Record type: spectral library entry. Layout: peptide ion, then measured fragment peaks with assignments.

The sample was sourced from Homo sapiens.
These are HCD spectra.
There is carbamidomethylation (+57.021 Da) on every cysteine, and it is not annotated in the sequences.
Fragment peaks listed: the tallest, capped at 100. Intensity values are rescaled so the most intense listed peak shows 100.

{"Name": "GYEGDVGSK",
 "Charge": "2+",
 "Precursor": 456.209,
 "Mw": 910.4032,
 "mz": [110.073, 129.104, 130.088, 136.077, 147.114, 155.450, 193.099, 201.287, 204.566, 213.996, 221.094, 234.147, 239.090, 239.163, 242.002, 250.988, 284.013, 289.739, 291.168, 325.215, 355.161, 390.235, 505.264, 520.576, 562.287, 584.113, 673.322, 691.329, 749.383],
 "i": [1.6, 9.6, 3.2, 48.8, 4.4, 1.3, 100.0, 1.5, 1.5, 1.7, 18.3, 7.5, 4.5, 4.4, 1.6, 1.8, 2.5, 2.1, 22.0, 3.8, 2.6, 17.0, 3.5, 2.0, 27.4, 2.0, 15.2, 59.2, 2.1],
 "annotation": ["", "y1-H2O", "y1-NH3", "imm. Y", "y1", "", "a2", "", "", "", "b2", "y2", "", "", "", "", "", "", "y3", "", "", "y4", "y5", "", "y6", "", "y7-H2O", "y7", ""]}
Confidence: 99%

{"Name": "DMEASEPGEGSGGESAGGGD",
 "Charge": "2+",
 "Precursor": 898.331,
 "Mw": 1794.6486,
 "mz": [115.051, 134.044, 171.076, 172.071, 174.994, 187.070, 191.066, 199.072, 219.063, 219.080, 238.684, 247.075, 248.087, 261.091, 269.694, 270.107, 273.118, 284.122, 287.099, 305.109, 314.097, 332.127, 376.112, 385.135, 399.150, 418.132, 419.394, 429.138, 445.135, 447.153, 463.176, 516.174, 528.201, 530.602, 534.182, 574.183, 645.217, 650.643, 663.225, 671.262, 706.255, 740.278, 758.293, 793.304, 811.320, 829.338, 850.313, 925.367, 943.371, 946.336, 1000.407, 1097.429, 1115.420, 1133.435],
 "i": [2.0, 8.3, 1.7, 2.2, 1.7, 2.0, 13.0, 2.0, 1.6, 20.3, 1.7, 23.5, 4.0, 2.4, 1.7, 1.8, 1.8, 2.2, 4.5, 15.5, 3.0, 2.2, 20.9, 2.7, 2.4, 2.3, 2.3, 2.7, 3.5, 18.4, 12.3, 4.5, 2.8, 2.3, 2.8, 11.9, 8.8, 2.6, 10.0, 13.8, 3.9, 7.7, 3.1, 4.3, 9.0, 4.0, 12.2, 3.4, 4.1, 3.5, 2.9, 2.6, 9.6, 100.0],
 "annotation": ["int GG", "y1", "", "int GGG", "", "int GE", "y2", "", "", "a2", "", "b2", "y3", "int ME", "", "", "int SAGG", "int EPG", "y4-H2O", "y4", "", "int MEA", "b3", "", "", "", "", "b4-H2O", "", "b4", "y6", "b5-H2O", "", "", "b5", "", "b6-H2O", "", "b6", "", "y9", "", "", "y10", "", "", "y11", "", "", "b9", "", "", "y14-H2O", "y14"]}
Confidence: 99%

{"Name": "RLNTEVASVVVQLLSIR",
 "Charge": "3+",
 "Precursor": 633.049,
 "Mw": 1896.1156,
 "mz": [114.093, 120.082, 129.103, 131.344, 136.076, 142.761, 153.196, 159.093, 165.146, 171.113, 171.150, 173.129, 175.119, 191.119, 199.145, 201.124, 228.135, 240.136, 255.020, 257.806, 261.317, 264.487, 288.203, 294.180, 327.203, 356.231, 357.203, 361.200, 375.237, 392.721, 427.231, 436.234, 462.767, 472.289, 476.767, 485.773, 488.322, 506.744, 516.294, 535.306, 584.842, 601.406, 611.792, 614.328, 705.404, 712.446, 713.399, 729.463, 784.432, 812.487, 828.533, 853.453, 855.471, 871.468, 927.601, 942.539, 970.535, 1069.606, 1113.704, 1140.663, 1168.668, 1722.788],
 "i": [3.2, 20.2, 7.3, 2.2, 15.0, 2.1, 2.2, 2.7, 2.4, 2.6, 6.7, 3.7, 19.6, 5.4, 5.1, 6.7, 19.2, 6.2, 4.0, 3.3, 3.1, 2.6, 8.3, 3.0, 5.8, 8.3, 5.3, 6.3, 59.9, 7.0, 40.8, 6.5, 4.5, 4.1, 43.4, 7.3, 58.2, 3.8, 4.3, 19.3, 4.5, 57.3, 4.9, 45.8, 4.1, 6.4, 30.7, 77.1, 24.0, 5.0, 100.0, 65.6, 5.8, 41.2, 63.9, 21.2, 85.3, 49.0, 5.2, 6.1, 14.1, 4.7],
 "annotation": ["", "", "", "", "", "", "", "", "", "int VA", "int VV-CO", "int LS-CO", "y1", "", "int VV", "int LS", "int LN", "", "", "", "", "", "y2", "", "int VVQ", "y6-H2O++", "b6++", "", "y3", "b7++", "b8-H2O++", "b8++", "", "", "b9-H2O++", "b9++", "y4", "", "", "b10++", "b11++", "y5", "", "b5", "", "y6-NH3", "b6", "y6", "b7", "", "y7", "b8-H2O", "", "b8", "y8", "a9", "b9", "b10", "y10", "", "b11", ""]}
Confidence: 99%

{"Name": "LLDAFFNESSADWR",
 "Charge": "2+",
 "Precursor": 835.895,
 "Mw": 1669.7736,
 "mz": [101.071, 102.056, 110.072, 112.087, 120.081, 129.103, 130.086, 136.076, 147.113, 159.092, 169.097, 173.129, 175.119, 183.149, 187.071, 191.118, 199.181, 200.139, 201.124, 207.113, 211.144, 213.160, 214.119, 215.139, 217.134, 219.113, 226.082, 227.176, 229.119, 229.155, 230.150, 233.165, 235.108, 243.133, 244.093, 249.125, 258.145, 259.092, 261.160, 267.149, 277.119, 295.144, 300.156, 301.227, 329.222, 334.140, 342.203, 344.173, 354.166, 361.199, 372.177, 373.150, 385.245, 391.161, 393.214, 413.240, 419.228, 425.203, 443.215, 444.249, 447.224, 457.206, 464.250, 476.224, 481.207, 515.285, 520.278, 532.311, 547.264, 560.308, 573.336, 577.332, 578.281, 594.291, 634.295, 721.326, 759.406, 759.744, 760.074, 781.924, 817.405, 822.430, 822.928, 832.354, 850.368, 878.972, 919.438, 927.488, 928.487, 947.388, 964.413, 1040.566, 1090.080, 1094.451, 1111.481, 1138.613, 1258.550, 1329.587, 1330.570, 1444.615],
 "i": [5.3, 2.3, 7.1, 1.9, 39.5, 18.3, 5.2, 10.8, 6.3, 6.6, 2.5, 5.1, 17.3, 5.4, 4.9, 1.9, 46.5, 2.1, 12.5, 2.1, 5.9, 2.1, 2.3, 5.0, 2.8, 6.6, 2.2, 22.9, 10.1, 4.8, 8.7, 2.2, 2.2, 2.5, 5.4, 3.8, 2.1, 6.6, 5.6, 2.0, 2.0, 2.6, 13.0, 4.6, 4.6, 23.3, 48.2, 2.4, 6.7, 100.0, 9.2, 2.5, 5.7, 2.3, 12.1, 13.1, 6.4, 5.8, 9.6, 5.5, 13.4, 2.1, 7.8, 2.5, 2.5, 7.7, 11.0, 5.5, 3.0, 4.7, 4.3, 5.0, 2.7, 2.4, 12.9, 34.0, 5.1, 8.3, 2.4, 7.8, 6.2, 2.6, 5.9, 4.8, 21.1, 2.4, 2.6, 2.1, 2.2, 2.9, 64.9, 2.1, 2.7, 5.6, 89.8, 2.0, 50.5, 20.5, 9.5, 36.3],
 "annotation": ["", "imm. E", "", "imm. R-NH3", "imm. F", "", "", "", "", "imm. W", "", "", "y1", "", "int DA", "int AF-CO", "a2", "", "int LD-CO", "", "", "", "", "", "", "int AF", "int NE-H2O", "b2", "int LD", "", "", "", "", "", "int NE", "", "", "", "", "int FF-CO", "", "int FF", "int LDA", "", "", "int DAF", "b3", "y2-NH3", "", "y2", "", "int ADW", "a4", "int FNE", "", "b4", "", "", "", "", "int LDAF", "", "", "y3", "int DAFF", "", "", "a5", "y4", "b5", "", "", "", "", "y5", "y6", "", "", "", "", "", "", "", "y7-H2O", "y7", "", "", "", "", "y8-NH3", "y8", "", "", "y9-NH3", "y9", "", "y10", "y11", "", "y12"]}
Confidence: 99%

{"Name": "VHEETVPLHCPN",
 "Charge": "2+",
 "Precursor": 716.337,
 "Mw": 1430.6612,
 "mz": [101.071, 110.071, 129.102, 133.043, 133.061, 136.076, 166.061, 175.119, 208.096, 209.139, 213.087, 220.108, 223.107, 230.113, 233.091, 237.134, 239.112, 244.164, 251.103, 258.090, 258.143, 267.108, 275.172, 298.097, 313.145, 348.202, 366.177, 372.132, 373.117, 378.138, 390.144, 396.151, 439.173, 442.184, 472.227, 480.239, 495.218, 508.233, 509.228, 521.770, 527.203, 530.284, 538.254, 552.248, 556.277, 578.256, 587.787, 592.784, 596.267, 601.785, 649.329, 658.295, 666.802, 677.324, 695.336, 707.332, 707.826, 708.346, 720.307, 737.339, 748.288, 748.421, 778.405, 792.397, 802.804, 803.291, 803.805, 806.401, 807.393, 809.392, 836.408, 837.391, 847.329, 877.483, 887.454, 905.473, 912.333, 937.454, 938.450, 939.870, 943.465, 947.367, 947.860, 948.422, 966.436, 990.881, 991.377, 1014.547, 1027.359, 1042.531, 1048.496, 1049.478, 1066.496, 1103.496, 1164.408, 1174.570, 1177.534, 1178.517, 1195.541, 1202.556],
 "i": [2.7, 40.6, 2.8, 2.4, 2.6, 30.5, 41.8, 3.9, 5.1, 21.6, 4.3, 26.4, 7.9, 80.7, 3.8, 100.0, 2.4, 3.8, 3.3, 3.0, 3.0, 6.1, 4.6, 16.7, 2.5, 5.4, 35.8, 6.5, 5.9, 2.5, 48.3, 4.2, 8.6, 4.3, 6.4, 7.5, 16.9, 22.2, 3.9, 17.7, 21.0, 4.3, 6.6, 11.5, 3.7, 15.2, 18.1, 3.1, 25.3, 23.7, 3.3, 5.3, 50.7, 29.6, 38.1, 5.2, 7.9, 5.2, 3.7, 73.4, 4.1, 2.5, 4.9, 3.9, 2.7, 2.5, 3.2, 17.3, 3.8, 2.6, 8.7, 7.6, 4.9, 3.0, 3.9, 20.8, 2.5, 9.3, 9.7, 2.5, 5.7, 3.2, 5.6, 2.9, 14.8, 3.8, 6.1, 5.2, 3.3, 14.1, 4.2, 3.2, 17.0, 8.6, 5.5, 6.2, 6.6, 6.5, 52.4, 16.6],
 "annotation": ["", "imm. H", "", "imm. C(cam)", "y1", "", "", "", "", "a2", "y2-NH3", "", "", "y2", "", "b2", "int HE-CO", "", "", "int CP", "", "int HE", "", "int HC", "", "int PLH", "b3", "y3-H2O", "y3-NH3", "int HEE-H2O", "y3", "int HEE", "", "", "", "", "b4", "int PLHC", "", "b9++", "y4", "", "", "", "", "b5-H2O", "", "b10-H2O++", "b5", "b10++", "", "y11-NH3++", "y11++", "b6-H2O", "b6", "parent-H2O++", "parent-NH3++", "", "y6-NH3", "y6", "", "", "", "", "", "", "", "", "", "", "y7", "", "", "a8", "b8-H2O", "b8", "", "y8", "y8 iso1", "", "", "", "", "", "", "", "", "", "", "b9", "y9-H2O", "y9-NH3", "y9", "", "", "a10", "y10-H2O", "y10-NH3", "y10", "b10"]}
Confidence: 99%